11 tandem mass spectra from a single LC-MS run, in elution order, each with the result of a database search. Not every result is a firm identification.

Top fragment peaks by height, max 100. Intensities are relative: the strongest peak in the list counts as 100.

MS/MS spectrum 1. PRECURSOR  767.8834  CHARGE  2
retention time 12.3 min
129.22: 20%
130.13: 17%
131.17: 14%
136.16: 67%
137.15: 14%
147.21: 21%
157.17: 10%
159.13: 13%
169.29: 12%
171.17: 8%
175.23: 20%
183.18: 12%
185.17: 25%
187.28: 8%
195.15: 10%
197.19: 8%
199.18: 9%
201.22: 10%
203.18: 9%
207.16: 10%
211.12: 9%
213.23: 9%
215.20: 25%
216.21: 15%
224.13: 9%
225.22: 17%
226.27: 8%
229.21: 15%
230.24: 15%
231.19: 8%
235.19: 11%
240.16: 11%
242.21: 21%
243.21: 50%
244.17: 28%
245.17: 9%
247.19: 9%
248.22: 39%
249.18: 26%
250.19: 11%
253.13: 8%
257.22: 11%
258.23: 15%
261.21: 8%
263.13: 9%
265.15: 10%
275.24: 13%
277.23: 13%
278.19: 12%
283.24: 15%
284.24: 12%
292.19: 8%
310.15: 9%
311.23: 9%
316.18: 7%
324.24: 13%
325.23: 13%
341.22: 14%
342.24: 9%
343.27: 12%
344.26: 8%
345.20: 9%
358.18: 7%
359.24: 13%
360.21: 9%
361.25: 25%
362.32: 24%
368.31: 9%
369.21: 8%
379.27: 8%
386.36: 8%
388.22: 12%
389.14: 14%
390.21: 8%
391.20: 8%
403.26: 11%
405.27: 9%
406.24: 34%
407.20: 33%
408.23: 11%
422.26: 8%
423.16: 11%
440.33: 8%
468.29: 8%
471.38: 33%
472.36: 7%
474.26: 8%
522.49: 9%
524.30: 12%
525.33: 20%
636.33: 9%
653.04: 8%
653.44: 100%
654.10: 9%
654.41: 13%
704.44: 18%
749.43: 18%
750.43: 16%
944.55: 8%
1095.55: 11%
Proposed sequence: ASTTTEGLDSTPVQK (0.90)
What each peak is: 147.21 [y1], 159.13 [b2], 242.21 [b3-H2O], 257.22 [y2-H2O], 258.23 [y2-NH3], 275.24 [y2], 343.27 [b4-H2O], 361.25 [b4], 471.38 [y4], 472.36 [y4 13C], 944.55 [y9]

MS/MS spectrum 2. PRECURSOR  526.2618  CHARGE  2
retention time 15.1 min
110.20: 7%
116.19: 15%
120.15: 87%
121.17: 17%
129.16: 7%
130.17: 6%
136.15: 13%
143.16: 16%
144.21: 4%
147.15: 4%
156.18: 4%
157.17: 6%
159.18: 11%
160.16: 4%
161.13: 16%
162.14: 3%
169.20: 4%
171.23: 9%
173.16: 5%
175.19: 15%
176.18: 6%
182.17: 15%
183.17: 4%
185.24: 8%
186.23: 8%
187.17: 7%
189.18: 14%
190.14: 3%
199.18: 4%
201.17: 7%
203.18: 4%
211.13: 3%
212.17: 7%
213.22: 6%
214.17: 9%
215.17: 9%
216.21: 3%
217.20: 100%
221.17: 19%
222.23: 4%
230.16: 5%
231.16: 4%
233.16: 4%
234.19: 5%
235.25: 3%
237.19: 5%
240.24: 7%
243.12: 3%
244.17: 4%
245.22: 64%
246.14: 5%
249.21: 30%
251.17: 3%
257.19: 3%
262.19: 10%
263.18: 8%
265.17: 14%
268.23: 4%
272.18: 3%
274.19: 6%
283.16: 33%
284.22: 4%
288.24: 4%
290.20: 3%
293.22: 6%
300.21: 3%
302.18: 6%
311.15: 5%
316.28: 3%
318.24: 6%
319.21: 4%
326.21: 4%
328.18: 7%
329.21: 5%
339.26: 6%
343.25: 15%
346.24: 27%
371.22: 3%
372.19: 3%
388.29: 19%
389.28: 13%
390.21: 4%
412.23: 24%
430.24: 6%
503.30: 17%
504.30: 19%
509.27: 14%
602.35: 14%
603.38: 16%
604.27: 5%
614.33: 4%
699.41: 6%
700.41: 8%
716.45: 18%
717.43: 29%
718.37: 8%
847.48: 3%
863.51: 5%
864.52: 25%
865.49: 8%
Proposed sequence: STFNVDNVR (0.99)
What each peak is: 120.15 [imm(F)], 157.17 [y1-H2O], 161.13 [a2], 175.19 [y1], 189.18 [b2], 257.19 [y2-NH3], 274.19 [y2], 318.24 [b3-H2O], 371.22 [y3-NH3], 388.29 [y3], 503.30 [y4], 602.35 [y5], 699.41 [y6-NH3], 716.45 [y6], 863.51 [y7]

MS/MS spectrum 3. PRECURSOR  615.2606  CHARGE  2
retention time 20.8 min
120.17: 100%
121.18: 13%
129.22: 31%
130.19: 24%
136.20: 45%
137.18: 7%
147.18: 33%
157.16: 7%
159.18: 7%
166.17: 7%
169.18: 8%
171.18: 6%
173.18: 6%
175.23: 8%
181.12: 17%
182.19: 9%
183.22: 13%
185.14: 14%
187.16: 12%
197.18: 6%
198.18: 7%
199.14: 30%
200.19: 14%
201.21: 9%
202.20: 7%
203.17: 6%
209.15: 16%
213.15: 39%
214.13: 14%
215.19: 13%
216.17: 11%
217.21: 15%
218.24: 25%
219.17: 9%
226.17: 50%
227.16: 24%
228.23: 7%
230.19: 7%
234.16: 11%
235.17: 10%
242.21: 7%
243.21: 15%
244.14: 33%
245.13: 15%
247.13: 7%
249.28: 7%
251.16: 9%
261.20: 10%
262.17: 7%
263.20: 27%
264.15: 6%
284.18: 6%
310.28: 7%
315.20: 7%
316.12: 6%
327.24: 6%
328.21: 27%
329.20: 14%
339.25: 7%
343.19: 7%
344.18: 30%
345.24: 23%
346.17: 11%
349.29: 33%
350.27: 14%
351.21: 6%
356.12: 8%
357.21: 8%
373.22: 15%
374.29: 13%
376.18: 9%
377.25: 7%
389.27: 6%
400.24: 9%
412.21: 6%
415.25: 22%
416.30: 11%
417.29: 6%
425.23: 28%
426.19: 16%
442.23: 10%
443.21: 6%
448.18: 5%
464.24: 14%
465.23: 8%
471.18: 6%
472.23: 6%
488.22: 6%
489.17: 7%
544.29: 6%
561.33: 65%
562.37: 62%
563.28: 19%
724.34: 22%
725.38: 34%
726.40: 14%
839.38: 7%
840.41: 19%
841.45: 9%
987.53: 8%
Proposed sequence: ENFDYPDMAK (0.99)
What each peak is: 120.17 [imm(F)], 129.22 [y1-H2O], 136.20 [imm(Y)], 147.18 [y1], 218.24 [y2], 226.17 [b2-H2O], 244.14 [b2], 349.29 [y3], 373.22 [b3-H2O], 464.24 [y4], 488.22 [b4-H2O], 489.17 [b4-NH3], 544.29 [y5-NH3], 561.33 [y5], 724.34 [y6], 839.38 [y7]

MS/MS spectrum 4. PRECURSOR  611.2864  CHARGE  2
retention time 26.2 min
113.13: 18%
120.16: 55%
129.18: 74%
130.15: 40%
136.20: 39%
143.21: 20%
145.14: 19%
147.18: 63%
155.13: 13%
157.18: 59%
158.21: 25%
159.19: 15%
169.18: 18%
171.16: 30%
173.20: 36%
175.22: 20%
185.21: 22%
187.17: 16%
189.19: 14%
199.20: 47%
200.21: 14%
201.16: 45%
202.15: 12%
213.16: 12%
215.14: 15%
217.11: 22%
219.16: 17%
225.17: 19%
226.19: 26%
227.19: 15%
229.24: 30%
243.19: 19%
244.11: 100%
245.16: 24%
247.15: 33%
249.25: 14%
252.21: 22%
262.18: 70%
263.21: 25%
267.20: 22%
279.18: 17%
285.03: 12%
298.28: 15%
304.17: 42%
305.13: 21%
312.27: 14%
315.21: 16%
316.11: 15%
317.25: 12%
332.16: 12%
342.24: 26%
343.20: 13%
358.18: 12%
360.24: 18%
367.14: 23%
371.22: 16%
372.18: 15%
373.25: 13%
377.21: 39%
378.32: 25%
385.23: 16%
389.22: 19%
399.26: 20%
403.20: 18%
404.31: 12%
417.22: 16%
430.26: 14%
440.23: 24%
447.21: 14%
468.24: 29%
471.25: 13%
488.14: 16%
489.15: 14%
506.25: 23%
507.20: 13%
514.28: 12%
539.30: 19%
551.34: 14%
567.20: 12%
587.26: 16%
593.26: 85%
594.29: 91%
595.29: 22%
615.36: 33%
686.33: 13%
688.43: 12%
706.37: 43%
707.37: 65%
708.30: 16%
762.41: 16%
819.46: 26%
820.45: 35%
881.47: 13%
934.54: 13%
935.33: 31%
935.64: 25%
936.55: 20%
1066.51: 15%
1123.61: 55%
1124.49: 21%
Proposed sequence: VGMDLLSEDDK (0.99)
What each peak is: 129.18 [a2], 147.18 [y1], 157.18 [b2], 262.18 [y2], 377.21 [y3], 385.23 [b4-H2O], 403.20 [b4], 506.25 [y4], 593.26 [y5], 706.37 [y6], 819.46 [y7], 934.54 [y8]

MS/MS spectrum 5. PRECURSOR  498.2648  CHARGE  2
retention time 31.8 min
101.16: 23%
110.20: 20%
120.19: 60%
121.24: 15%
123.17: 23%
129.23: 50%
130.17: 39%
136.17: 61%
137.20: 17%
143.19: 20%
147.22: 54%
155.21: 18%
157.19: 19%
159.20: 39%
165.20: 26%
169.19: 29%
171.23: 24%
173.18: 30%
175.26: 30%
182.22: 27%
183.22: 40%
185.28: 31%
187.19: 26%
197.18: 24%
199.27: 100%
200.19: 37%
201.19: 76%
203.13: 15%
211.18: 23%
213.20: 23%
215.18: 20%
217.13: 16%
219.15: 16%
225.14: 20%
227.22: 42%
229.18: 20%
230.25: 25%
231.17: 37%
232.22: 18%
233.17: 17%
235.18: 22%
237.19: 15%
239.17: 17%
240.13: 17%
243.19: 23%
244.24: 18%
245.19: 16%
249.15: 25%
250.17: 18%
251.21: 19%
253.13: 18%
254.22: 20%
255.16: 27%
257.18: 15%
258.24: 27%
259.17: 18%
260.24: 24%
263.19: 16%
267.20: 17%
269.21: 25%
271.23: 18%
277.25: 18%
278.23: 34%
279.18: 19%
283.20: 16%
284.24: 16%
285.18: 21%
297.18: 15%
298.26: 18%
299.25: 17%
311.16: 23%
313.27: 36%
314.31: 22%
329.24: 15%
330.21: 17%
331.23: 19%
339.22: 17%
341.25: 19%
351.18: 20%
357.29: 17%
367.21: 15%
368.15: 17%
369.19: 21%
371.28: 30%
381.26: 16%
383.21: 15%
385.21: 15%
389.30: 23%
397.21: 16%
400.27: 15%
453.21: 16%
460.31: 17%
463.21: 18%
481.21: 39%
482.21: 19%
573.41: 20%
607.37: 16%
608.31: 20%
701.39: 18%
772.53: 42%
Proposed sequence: QFLSLEMK (0.50)
What each peak is: 101.16 [a1], 120.19 [imm(F)], 129.23 [y1-H2O], 147.22 [y1], 278.23 [y2], 371.28 [b3-H2O], 389.30 [b3], 607.37 [y5], 701.39 [b6-NH3]

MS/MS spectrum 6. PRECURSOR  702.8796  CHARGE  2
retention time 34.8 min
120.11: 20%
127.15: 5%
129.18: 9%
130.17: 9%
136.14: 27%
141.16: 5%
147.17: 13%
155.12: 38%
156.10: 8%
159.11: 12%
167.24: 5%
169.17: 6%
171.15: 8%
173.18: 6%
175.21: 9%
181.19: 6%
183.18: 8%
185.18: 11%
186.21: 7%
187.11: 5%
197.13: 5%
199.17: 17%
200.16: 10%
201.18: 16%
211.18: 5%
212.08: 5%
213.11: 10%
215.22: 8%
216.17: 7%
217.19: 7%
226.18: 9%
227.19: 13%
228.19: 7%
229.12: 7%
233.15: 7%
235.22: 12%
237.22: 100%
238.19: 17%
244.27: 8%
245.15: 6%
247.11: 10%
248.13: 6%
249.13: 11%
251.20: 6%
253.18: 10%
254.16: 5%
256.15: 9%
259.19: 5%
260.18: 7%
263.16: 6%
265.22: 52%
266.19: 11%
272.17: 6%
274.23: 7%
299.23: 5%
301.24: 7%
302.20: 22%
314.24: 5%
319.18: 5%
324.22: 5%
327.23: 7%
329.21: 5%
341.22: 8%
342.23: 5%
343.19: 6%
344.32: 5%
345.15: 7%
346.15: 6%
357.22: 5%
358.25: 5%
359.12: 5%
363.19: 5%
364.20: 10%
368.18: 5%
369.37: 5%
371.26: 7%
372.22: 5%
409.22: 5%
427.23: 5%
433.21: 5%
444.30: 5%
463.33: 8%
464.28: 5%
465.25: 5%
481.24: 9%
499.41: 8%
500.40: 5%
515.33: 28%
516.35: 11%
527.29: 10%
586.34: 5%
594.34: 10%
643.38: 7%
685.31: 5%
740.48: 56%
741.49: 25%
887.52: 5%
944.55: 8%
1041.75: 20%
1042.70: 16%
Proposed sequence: TYVPGFPGAPSAIK (0.99)
What each peak is: 120.11 [imm(F)], 129.18 [y1-H2O], 130.17 [y1-NH3], 136.14 [imm(Y)], 147.17 [y1], 237.22 [a2], 247.11 [b2-H2O], 260.18 [y2], 265.22 [b2], 314.24 [y3-NH3], 364.20 [b3], 433.21 [a4], 515.33 [y5], 516.35 [y5 13C], 586.34 [y6], 643.38 [y7], 740.48 [y8], 741.49 [y8 13C], 887.52 [y9], 944.55 [y10], 1041.75 [y11], 1042.70 [y11 13C]

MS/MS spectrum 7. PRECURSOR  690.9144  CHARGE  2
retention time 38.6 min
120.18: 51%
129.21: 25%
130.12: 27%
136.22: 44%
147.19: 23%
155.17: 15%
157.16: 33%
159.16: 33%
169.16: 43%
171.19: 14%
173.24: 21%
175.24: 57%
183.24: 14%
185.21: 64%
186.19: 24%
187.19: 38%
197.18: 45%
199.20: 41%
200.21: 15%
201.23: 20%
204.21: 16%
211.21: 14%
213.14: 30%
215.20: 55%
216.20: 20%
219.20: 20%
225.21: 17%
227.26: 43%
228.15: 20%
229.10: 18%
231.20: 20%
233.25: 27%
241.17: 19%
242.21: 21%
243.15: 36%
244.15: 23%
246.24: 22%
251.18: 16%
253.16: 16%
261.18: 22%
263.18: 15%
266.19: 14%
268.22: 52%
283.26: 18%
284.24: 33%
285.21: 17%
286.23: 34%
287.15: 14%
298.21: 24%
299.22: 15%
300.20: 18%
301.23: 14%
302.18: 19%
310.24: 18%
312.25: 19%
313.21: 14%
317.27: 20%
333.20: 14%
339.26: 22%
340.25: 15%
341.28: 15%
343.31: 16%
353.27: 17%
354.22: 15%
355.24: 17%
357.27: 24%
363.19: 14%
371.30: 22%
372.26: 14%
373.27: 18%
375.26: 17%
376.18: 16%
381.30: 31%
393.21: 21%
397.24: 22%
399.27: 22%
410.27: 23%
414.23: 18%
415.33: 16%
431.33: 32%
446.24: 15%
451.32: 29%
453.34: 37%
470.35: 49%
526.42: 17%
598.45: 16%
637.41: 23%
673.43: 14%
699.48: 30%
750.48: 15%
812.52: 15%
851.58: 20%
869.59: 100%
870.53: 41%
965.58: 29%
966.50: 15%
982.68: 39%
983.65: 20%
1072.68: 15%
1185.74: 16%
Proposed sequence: LATLLGLTQPPTR (0.99)
What each peak is: 157.16 [a2 or y1-H2O], 175.24 [y1], 185.21 [b2], 268.22 [b3-H2O], 286.23 [b3], 371.30 [a4], 373.27 [y3], 381.30 [b4-H2O], 399.27 [b4], 470.35 [y4], 598.45 [y5], 699.48 [y6], 812.52 [y7], 851.58 [y8-H2O], 869.59 [y8], 870.53 [y8 13C], 982.68 [y9], 983.65 [y9 13C]

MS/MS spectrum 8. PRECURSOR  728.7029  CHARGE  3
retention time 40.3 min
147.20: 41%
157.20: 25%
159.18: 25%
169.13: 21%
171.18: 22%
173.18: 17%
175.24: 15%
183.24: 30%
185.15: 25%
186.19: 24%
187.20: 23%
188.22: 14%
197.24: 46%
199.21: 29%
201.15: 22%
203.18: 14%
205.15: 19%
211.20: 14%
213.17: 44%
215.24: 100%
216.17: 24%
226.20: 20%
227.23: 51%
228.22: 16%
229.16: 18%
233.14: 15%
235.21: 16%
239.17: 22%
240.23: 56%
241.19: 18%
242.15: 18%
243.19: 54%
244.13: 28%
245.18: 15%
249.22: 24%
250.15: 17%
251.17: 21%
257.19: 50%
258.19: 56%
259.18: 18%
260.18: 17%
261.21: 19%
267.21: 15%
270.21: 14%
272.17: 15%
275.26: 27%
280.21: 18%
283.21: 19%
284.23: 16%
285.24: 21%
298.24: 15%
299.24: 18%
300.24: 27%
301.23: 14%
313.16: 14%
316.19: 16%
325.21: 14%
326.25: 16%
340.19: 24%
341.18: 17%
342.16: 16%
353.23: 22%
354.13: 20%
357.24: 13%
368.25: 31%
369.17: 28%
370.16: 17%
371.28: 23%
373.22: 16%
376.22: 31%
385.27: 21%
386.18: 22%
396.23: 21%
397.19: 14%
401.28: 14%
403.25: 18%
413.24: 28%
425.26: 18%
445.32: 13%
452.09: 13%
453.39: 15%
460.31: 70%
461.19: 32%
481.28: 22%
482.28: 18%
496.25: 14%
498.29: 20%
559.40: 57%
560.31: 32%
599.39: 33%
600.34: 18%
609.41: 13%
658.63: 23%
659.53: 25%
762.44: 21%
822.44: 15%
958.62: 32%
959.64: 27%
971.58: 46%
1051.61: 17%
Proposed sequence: IEQQQLEHELDYVVGQQK (0.90)
What each peak is: 147.20 [y1], 215.24 [a2], 243.19 [b2], 257.19 [y2-H2O], 258.19 [y2-NH3], 275.26 [y2], 353.23 [b3-H2O], 371.28 [b3], 385.27 [y3-H2O], 403.25 [y3], 460.31 [y4], 481.28 [b4-H2O], 559.40 [y5], 609.41 [b5-H2O], 971.58 [y16^2+]

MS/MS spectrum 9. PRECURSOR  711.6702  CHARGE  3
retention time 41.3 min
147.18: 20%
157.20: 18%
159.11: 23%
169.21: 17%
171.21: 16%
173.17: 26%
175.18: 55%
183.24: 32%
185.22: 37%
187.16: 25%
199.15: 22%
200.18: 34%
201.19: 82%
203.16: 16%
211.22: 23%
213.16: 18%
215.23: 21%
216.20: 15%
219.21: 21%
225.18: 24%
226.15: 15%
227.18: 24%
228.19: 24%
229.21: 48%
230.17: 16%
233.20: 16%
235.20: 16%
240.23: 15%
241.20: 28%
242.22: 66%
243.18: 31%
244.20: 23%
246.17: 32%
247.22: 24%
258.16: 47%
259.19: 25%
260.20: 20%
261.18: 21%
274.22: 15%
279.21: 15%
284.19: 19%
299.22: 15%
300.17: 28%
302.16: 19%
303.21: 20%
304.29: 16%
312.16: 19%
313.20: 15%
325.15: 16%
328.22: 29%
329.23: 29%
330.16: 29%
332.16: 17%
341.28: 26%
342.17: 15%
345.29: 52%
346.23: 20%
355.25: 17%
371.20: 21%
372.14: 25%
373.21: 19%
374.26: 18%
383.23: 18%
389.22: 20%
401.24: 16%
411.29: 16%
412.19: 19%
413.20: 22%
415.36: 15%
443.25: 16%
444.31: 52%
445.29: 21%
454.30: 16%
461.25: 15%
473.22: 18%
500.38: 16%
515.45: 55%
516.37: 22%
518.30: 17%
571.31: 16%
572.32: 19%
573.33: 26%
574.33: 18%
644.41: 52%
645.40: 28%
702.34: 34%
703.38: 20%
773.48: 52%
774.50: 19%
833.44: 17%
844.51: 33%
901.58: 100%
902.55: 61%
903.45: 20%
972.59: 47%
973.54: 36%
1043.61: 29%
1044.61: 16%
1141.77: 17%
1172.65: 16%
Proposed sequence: LQMAEEMQEAAGAEEAVVAR (0.99)
What each peak is: 157.20 [y1-H2O], 175.18 [y1], 225.18 [b2-NH3], 229.21 [y2-NH3], 242.22 [b2], 246.17 [y2], 328.22 [y3-NH3], 345.29 [y3], 355.25 [b3-H2O], 444.31 [y4 or b4], 515.45 [y5], 516.37 [y5 13C], 573.33 [b5], 644.41 [y6], 702.34 [b6], 703.38 [b6 13C], 773.48 [y7], 774.50 [y7 13C], 833.44 [b7], 844.51 [y8], 901.58 [y9], 902.55 [y9 13C], 972.59 [y10], 973.54 [y10 13C], 1043.61 [y11], 1044.61 [y11 13C], 1172.65 [y12]

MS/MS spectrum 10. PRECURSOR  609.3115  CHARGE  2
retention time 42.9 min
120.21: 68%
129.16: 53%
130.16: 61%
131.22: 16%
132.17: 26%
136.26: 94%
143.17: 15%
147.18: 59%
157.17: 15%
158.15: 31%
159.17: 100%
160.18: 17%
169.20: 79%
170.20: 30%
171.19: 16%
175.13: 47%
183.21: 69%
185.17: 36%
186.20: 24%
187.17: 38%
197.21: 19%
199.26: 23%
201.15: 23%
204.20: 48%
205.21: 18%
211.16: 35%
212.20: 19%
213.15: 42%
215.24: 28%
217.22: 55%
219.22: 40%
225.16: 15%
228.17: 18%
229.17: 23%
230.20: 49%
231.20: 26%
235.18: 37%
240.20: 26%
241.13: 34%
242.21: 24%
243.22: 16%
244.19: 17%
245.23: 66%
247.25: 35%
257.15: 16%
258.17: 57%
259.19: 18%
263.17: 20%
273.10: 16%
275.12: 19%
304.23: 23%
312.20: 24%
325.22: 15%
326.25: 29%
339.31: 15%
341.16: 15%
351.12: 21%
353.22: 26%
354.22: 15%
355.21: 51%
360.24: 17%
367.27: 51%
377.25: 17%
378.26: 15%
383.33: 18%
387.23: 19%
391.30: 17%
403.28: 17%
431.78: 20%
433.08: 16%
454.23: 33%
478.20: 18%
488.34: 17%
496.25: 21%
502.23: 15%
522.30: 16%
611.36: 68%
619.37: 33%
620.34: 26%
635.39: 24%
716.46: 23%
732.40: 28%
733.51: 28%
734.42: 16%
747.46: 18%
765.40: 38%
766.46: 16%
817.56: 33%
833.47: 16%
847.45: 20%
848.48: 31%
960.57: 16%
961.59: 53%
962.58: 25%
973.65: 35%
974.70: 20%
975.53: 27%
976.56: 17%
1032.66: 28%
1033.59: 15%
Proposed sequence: WALDISELDR (0.90)
What each peak is: 157.17 [y1-H2O], 175.13 [y1], 230.20 [a2], 240.20 [b2-H2O], 258.17 [b2], 273.10 [y2-NH3], 353.22 [b3-H2O], 403.28 [y3], 619.37 [y5], 732.40 [y6], 847.45 [y7], 960.57 [y8]

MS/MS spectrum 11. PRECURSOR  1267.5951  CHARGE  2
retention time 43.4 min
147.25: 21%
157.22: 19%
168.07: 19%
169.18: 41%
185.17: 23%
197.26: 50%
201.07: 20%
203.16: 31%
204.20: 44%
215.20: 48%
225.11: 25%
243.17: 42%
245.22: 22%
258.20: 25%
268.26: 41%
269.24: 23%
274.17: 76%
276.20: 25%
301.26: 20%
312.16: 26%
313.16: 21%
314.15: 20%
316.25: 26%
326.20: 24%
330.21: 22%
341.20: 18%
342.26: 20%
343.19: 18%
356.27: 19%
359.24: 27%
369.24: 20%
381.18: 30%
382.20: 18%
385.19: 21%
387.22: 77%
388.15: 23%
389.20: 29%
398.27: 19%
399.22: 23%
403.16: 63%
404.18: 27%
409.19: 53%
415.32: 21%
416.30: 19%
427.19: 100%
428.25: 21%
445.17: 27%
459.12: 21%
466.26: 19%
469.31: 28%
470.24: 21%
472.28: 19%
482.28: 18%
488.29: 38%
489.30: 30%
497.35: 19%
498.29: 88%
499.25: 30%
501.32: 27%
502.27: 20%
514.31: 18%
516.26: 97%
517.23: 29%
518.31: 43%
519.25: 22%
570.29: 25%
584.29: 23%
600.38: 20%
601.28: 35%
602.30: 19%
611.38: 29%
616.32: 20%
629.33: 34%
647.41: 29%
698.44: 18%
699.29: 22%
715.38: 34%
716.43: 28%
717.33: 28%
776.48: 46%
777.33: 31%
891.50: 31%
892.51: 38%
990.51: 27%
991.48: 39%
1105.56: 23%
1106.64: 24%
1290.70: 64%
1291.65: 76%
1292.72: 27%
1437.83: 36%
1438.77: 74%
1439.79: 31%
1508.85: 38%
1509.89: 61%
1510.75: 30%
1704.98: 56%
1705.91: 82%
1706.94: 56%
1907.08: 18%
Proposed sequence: EISDAISNPVAFGQDVDEEELEK (0.99)
What each peak is: 147.25 [y1], 215.20 [a2], 225.11 [b2-H2O], 243.17 [b2], 258.20 [y2-H2O], 276.20 [y2], 312.16 [b3-H2O], 330.21 [b3], 389.20 [y3], 427.19 [b4-H2O], 428.25 [b4-H2O 13C], 445.17 [b4], 488.29 [a5], 498.29 [b5-H2O], 499.25 [b5-H2O 13C], 501.32 [y4-NH3], 516.26 [b5], 517.23 [b5 13C], 518.31 [y4], 611.38 [b6-H2O], 629.33 [b6], 647.41 [y5], 698.44 [b7-H2O], 776.48 [y6], 891.50 [y7], 990.51 [y8], 1105.56 [y9], 1290.70 [y11], 1437.83 [y12], 1508.85 [y13], 1704.98 [y15]

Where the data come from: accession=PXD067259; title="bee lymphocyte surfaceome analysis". Sample species: Apis mellifera. The sample: material: hemocytes; extract: cell-surface tryptic shaving peptides. Digest: trypsin. MS/MS on Orbitrap Exploris 240, fragmentation by HCD. Expect fragment mass errors of up to 0.5 m/z.